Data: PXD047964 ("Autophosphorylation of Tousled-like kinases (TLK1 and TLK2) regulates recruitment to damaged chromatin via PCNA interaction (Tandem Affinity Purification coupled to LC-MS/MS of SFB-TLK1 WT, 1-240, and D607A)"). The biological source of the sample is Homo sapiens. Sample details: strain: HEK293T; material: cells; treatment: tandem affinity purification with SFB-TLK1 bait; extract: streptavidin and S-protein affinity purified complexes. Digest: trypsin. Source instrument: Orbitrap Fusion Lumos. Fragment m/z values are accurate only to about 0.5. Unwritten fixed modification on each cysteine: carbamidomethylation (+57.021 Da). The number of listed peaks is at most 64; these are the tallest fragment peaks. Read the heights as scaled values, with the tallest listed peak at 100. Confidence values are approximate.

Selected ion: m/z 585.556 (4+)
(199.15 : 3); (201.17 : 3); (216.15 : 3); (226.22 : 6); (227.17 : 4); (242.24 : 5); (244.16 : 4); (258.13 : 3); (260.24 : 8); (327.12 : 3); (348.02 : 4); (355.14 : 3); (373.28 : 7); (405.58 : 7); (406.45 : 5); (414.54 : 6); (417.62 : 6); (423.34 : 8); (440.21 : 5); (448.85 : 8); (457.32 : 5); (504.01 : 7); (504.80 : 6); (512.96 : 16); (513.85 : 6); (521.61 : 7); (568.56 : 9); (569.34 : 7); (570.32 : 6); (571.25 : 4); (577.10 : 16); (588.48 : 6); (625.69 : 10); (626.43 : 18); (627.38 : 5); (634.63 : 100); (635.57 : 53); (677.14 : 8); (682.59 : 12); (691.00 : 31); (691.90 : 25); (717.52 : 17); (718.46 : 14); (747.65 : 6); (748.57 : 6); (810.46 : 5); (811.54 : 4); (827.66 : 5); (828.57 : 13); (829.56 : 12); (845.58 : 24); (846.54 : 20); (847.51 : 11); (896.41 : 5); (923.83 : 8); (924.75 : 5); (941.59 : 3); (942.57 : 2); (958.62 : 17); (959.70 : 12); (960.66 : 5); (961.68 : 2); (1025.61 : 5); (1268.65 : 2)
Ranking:
1. KPFGHN[Deamidated]QSQQDILQENTILK | 55%
2. KPFGHNQ[Deamidated]SQQDILQENTILK | 15%
3. KPFGHNQSQ[Deamidated]QDILQENTILK | 10%
4. KPFGHNQSQQ[Deamidated]DILQENTILK | 5%
5. other | 15%
Assigned peaks, taking the likeliest candidate:
(199.15 : 3) (?); (201.17 : 3) (?); (216.15 : 3) (?); (226.22 : 6) (b2+); (227.17 : 4) (?); (242.24 : 5) (y2-H2O+); (244.16 : 4) (?); (258.13 : 3) (?); (260.24 : 8) (y2+); (327.12 : 3) (?); (348.02 : 4) (?); (355.14 : 3) (?); (373.28 : 7) (?); (405.58 : 7) (?); (406.45 : 5) (?); (414.54 : 6) (?); (417.62 : 6) (?); (423.34 : 8) (y7++); (440.21 : 5) (?); (448.85 : 8) (?); (457.32 : 5) (?); (504.01 : 7) (?); (504.80 : 6) (?); (512.96 : 16) (?); (513.85 : 6) (?); (521.61 : 7) (?); (568.56 : 9) (b10-H2O++); (569.34 : 7) (?); (570.32 : 6) (?); (571.25 : 4) (?); (577.10 : 16) (?); (588.48 : 6) (y5+); (625.69 : 10) (?); (626.43 : 18) (?); (627.38 : 5) (?); (634.63 : 100) (b11++); (635.57 : 53) (?); (677.14 : 8) (?); (682.59 : 12) (b12-H2O++ or b6+); (691.00 : 31) (b12++); (691.90 : 25) (?); (717.52 : 17) (y6+); (718.46 : 14) (?); (747.65 : 6) (?); (748.57 : 6) (?); (810.46 : 5) (b7+); (811.54 : 4) (?); (827.66 : 5) (?); (828.57 : 13) (y7-NH3+); (829.56 : 12) (?); (845.58 : 24) (y7+); (846.54 : 20) (?); (847.51 : 11) (?); (896.41 : 5) (?); (923.83 : 8) (?); (924.75 : 5) (?); (941.59 : 3) (y8-NH3+); (942.57 : 2) (?); (958.62 : 17) (y8+); (959.70 : 12) (y8+ 13C); (960.66 : 5) (?); (961.68 : 2) (?); (1025.61 : 5) (b9+); (1268.65 : 2) (b11+)